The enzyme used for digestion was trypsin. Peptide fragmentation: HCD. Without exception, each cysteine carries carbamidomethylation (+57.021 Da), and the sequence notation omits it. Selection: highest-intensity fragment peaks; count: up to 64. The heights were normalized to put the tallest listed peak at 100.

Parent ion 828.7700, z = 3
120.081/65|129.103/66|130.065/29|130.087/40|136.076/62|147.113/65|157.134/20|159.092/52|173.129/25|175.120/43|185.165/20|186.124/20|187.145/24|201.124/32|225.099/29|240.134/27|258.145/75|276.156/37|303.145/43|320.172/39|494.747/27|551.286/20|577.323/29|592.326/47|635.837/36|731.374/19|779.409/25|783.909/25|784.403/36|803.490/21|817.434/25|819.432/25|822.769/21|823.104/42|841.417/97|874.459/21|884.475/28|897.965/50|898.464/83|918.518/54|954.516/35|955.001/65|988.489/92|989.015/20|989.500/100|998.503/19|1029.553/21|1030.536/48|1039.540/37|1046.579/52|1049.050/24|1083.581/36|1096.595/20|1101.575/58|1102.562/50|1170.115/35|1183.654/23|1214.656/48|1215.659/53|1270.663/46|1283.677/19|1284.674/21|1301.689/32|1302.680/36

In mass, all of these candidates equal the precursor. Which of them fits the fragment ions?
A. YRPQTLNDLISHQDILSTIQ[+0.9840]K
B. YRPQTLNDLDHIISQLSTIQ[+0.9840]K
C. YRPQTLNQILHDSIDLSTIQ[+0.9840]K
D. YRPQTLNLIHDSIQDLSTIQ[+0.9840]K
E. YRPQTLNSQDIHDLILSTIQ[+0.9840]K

Best fit: A
Count the b and y ions that match: 19 for A, 10 for B, 8 for C, 7 for D and 8 for E.

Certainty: firm, 99%
Annotated peaks: 147.113 (y(1)), 276.156 (y(2)), 577.323 (y(5)), 803.490 (y(7)), 918.518 (y(8)), 1046.579 (y(9)), 592.326 (y(10)++), 1270.663 (y(11)), 635.837 (y(11)++), 320.172 (b(2)), 988.489 (b(8)), 494.747 (b(8)++), 1101.575 (b(9)), 551.286 (b(9)++), 1214.656 (b(10)), 1301.689 (b(11)), 783.909 (b(13)++), 841.417 (b(14)++), 897.965 (b(15)++), 129.103 (y(1)-H2O), 130.087 (y(1)-NH3), 258.145 (y(2)-H2O), 1029.553 (y(9)-NH3), 303.145 (b(2)-NH3), 1283.677 (b(11)-H2O), 1284.674 (b(11)-NH3), 989.015 (b(17)-H2O++), 989.500 (b(17)-NH3++), 1039.540 (b(18)-H2O++), 822.769 (parent-H2O+++), 823.104 (parent-NH3+++), 173.129 (int. IS-CO), 201.124 (int. IS), 225.099 (int. SH), 136.076 (immonium Y), 898.464 (b(15)++ iso1), 1215.659 (b(10) iso1)